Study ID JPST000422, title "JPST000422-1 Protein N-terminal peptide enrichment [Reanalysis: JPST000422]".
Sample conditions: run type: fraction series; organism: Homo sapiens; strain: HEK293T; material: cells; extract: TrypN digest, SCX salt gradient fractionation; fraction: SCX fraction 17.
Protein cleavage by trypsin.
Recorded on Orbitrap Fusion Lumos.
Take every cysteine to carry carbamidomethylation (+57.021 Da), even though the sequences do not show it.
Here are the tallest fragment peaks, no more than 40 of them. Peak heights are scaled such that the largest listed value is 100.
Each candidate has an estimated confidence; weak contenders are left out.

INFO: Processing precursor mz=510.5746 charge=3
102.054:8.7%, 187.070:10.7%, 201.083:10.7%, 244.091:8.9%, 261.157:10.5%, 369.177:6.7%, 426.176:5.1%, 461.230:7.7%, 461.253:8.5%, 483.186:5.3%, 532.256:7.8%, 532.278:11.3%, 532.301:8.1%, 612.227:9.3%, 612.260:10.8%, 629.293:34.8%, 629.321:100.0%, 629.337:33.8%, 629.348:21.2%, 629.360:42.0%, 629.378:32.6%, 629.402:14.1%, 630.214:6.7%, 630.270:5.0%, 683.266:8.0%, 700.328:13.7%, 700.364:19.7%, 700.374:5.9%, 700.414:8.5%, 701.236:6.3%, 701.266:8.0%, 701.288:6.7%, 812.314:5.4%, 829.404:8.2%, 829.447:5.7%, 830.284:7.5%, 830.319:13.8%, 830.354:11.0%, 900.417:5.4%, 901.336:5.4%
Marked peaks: 261.157 y3 +GGK, 461.230 y5 +AE, 532.278 y6 +A, 629.321 y7 +P, 700.364 y8 +A, 829.404 y9 +E, 900.417 y10 +A, 201.083 b2 +EA, 630.214 b7, 701.266 b8 +A, 830.319 b9 +E, 901.336 b10 +A, 426.176 b5-H2O, 483.186 b6-H2O, 612.227 b7-H2O, 683.266 b8-H2O, 812.314 b9-H2O, 102.054 a1, 187.070 int. GE, 244.091 int. GEG, 369.177 int. AEAP
Plausible peptides:
  EAGEGGEAEAPAAEGGK [0.99]
PTMs: none
Theoretical neutral mass: 1528.6641 Da
Error: +24.7 ppm
Observed mass: 1528.702 Da